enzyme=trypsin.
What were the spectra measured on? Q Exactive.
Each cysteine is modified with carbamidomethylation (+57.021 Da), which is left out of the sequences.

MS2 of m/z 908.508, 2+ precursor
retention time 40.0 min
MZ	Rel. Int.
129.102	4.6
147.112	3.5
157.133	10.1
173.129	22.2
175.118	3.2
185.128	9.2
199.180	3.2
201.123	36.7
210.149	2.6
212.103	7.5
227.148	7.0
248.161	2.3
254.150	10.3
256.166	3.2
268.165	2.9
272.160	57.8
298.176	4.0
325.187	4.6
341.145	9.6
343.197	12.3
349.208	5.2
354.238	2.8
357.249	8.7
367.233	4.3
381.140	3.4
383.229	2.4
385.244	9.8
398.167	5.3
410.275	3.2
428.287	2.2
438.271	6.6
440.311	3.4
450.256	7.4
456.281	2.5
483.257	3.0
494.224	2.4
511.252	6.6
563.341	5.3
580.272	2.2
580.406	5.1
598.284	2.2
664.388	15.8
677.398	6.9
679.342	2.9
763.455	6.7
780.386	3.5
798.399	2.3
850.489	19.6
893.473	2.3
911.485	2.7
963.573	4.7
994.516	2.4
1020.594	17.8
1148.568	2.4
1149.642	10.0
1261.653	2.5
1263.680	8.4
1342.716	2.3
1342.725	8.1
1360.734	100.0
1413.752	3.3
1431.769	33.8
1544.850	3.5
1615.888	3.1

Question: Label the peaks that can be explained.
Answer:
| m/z | ion |
|---|---|
| 147.112 | y1 |
| 248.161 | y2 |
| 349.208 | y3 |
| 450.256 | y4 |
| 563.341 | y5 |
| 664.388 | y6 |
| 763.455 | y7 |
| 850.489 | y8 |
| 963.573 | y9 |
| 1020.594 | y10 |
| 1149.642 | y11 |
| 1263.680 | y12 |
| 1360.734 | y13 |
| 1431.769 | y14 |
| 1544.850 | y15 |
| 1615.888 | y16 |
| 201.123 | b2 |
| 272.160 | b3 |
| 385.244 | b4 |
| 456.281 | b5 |
| 129.102 | y1-H2O |
| 1342.725 | y13-H2O |
| 1413.752 | y14-H2O |
| 254.150 | b3-H2O |
| 367.233 | b4-H2O |
| 438.271 | b5-H2O |
| 173.129 | a2 |
| 357.249 | a4 |
| 428.287 | a5 |
| 157.133 | int AI-CO |
| 185.128 | int AI |
| 212.103 | int PN |
| 256.166 | int AIA |
| 341.145 | int PNE |
| 398.167 | int PNEG |
| 511.252 | int PNEGL |
| 598.284 | int PNEGLS |

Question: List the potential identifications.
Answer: TVAIAPNEGLSVTLTTTK
Confidence: high, 99%

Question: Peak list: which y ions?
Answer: y1, y2, y3, y4, y5, y6, y7, y8, y9, y10, y11, y12, y13, y14, y15 and y16.

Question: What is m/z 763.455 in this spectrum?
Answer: It is y7 at m/z 763.455: the last 7 residues (VTLTTTK), charge 1+.

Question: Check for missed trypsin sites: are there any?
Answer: No missed cleavages.